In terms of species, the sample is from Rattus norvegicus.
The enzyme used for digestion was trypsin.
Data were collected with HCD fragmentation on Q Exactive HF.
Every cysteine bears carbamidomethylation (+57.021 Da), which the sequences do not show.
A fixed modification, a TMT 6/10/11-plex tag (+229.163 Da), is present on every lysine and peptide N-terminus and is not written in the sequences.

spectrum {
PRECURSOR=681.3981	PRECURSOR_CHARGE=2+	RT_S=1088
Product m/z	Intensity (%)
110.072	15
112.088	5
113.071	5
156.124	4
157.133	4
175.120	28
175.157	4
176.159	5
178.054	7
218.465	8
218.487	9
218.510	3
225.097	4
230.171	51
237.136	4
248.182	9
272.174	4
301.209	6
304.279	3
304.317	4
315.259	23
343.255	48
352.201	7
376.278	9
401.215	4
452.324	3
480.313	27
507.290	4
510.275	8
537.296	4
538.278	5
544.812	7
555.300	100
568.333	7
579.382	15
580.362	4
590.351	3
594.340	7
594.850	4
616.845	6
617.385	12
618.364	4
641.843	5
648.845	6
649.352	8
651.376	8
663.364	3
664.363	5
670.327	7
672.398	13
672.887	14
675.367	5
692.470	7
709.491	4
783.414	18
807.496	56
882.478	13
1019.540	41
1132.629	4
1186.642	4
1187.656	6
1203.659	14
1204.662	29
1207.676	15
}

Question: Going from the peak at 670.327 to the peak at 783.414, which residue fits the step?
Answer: The spacing of 113.087 matches leucine or isoleucine (L/I), whose residue mass is 113.084.

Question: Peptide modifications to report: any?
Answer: No.

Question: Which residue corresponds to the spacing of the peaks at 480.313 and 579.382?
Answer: The match is valine (V): gap 99.069, residue mass 99.068.

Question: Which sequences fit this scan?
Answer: IHVIDHSGVR, very strong

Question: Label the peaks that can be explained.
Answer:
| m/z | ion |
|---|---|
| 110.072 | imm. H |
| 112.088 | imm. R-NH3 |
| 175.120 | y(1)+ |
| 225.097 | HS internal |
| 230.171 | tag ion |
| 237.136 | HV internal |
| 315.259 | a(1)+ |
| 343.255 | b(1)+ |
| 401.215 | y(4)-NH3+ |
| 452.324 | a(2)+ |
| 480.313 | b(2)+ |
| 507.290 | b(7)-H2O++ |
| 510.275 | y(9)++ |
| 537.296 | y(5)-H2O+ |
| 538.278 | y(5)-NH3+ |
| 544.812 | b(8)++ |
| 555.300 | y(5)+ |
| 579.382 | b(3)+ |
| 594.340 | b(9)++ |
| 670.327 | y(6)+ |
| 672.398 | p-H2O++ |
| 672.887 | p-NH3++ |
| 692.470 | b(4)+ |
| 783.414 | y(7)+ |
| 807.496 | b(5)+ |
| 882.478 | y(8)+ |
| 1019.540 | y(9)+ |

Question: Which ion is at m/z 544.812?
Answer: m/z: 544.812 | Ion: b(8)++ | Description: the first 8 residues (IHVIDHSG), charge 2+

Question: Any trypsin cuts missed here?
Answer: The peptide contains none.